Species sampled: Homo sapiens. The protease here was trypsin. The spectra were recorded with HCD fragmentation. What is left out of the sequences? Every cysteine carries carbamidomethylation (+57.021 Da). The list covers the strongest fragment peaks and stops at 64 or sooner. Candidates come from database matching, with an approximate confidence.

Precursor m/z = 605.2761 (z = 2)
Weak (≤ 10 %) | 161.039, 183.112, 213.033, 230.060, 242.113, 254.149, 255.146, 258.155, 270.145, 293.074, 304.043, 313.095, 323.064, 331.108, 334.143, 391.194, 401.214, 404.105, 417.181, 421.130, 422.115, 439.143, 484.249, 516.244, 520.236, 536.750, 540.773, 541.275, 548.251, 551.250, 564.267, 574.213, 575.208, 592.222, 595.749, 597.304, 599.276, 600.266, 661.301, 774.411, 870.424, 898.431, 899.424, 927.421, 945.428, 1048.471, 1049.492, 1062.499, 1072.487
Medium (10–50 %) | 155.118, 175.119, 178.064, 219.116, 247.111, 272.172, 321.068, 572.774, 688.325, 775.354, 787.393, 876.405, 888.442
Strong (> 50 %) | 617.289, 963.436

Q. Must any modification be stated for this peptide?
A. Modified: yes (oxidation on M1).

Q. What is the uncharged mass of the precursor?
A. From (m/z − 1.00728) × 2 we get 1208.538 Da.

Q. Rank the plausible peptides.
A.
- M(ox)VSTSATDEPR - firm

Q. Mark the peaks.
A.
  175.119 y1 +R
  272.172 y2 +P
  401.214 y3 +E
  516.244 y4 +D
  617.289 y5 +T
  688.325 y6 +A
  775.354 y7 +S
  876.405 y8 +T
  963.436 y9 +S
  1062.499 y10 +V
  247.111 b2 +M(ox)V
  334.143 b3 +S
  255.146 y2-NH3
  599.276 y5-H2O
  600.266 y5-NH3
  945.428 y9-H2O
  183.112 b2-CH4SO
  270.145 b3-CH4SO
  417.181 b4-H2O
  219.116 a2

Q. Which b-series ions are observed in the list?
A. b2 and b3.

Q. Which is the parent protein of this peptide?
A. Patatin-like phospholipase domain-containing protein 6 (PNPLA6, Q8IY17), residues 370 to 380.